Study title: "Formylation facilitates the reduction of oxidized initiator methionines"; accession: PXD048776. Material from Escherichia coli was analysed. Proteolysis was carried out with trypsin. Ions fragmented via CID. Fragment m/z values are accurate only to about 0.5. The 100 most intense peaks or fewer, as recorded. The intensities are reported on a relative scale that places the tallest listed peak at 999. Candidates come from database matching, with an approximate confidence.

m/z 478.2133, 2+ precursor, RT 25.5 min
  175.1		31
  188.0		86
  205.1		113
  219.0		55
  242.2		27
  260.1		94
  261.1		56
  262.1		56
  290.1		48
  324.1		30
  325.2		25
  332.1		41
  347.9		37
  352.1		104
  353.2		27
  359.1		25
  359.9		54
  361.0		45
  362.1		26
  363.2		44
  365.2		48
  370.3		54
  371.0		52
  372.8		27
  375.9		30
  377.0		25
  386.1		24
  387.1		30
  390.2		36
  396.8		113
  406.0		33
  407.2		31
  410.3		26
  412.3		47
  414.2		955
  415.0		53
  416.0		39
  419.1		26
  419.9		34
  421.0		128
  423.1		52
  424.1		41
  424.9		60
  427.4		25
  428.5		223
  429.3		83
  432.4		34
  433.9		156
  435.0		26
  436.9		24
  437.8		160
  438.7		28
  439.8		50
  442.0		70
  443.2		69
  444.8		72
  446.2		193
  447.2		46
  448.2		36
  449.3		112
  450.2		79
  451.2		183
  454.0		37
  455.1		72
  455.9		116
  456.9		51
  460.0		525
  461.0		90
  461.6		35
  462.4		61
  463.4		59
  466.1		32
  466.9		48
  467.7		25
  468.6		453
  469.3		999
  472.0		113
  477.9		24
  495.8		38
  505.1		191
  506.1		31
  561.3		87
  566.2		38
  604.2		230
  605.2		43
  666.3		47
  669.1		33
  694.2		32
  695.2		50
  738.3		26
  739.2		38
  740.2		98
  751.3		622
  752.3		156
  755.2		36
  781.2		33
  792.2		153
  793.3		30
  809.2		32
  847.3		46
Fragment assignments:
469.3,precursor-H2O^2
751.3,y6
604.2,y5
505.1,y4
451.2,b4
752.3,y6 isotope
792.2,b7-NH3
205.1,b2
352.1,b3
262.1,y2
605.2,y5 isotope
566.2,b5
390.2,y3
694.2,b6
809.2,b7
506.1,y4 isotope
324.1,a3
793.3,b7-NH3 isotope
353.2,b3 isotope
Top candidate: GM[+15.9949]FVDQDK (secure)
Modified residues: oxidation on M2 | Molecular formula: C40H62N10O15S | Calculated monoisotopic mass: 954.4117 Da | Explained intensity: 33% | Backbone bonds with an ion: 6 of 7 | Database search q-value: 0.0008 | From protein: Galactose/methyl galactoside import ATP-binding protein MglA (mglA, Q8X5D9) | Protein positions: 118-125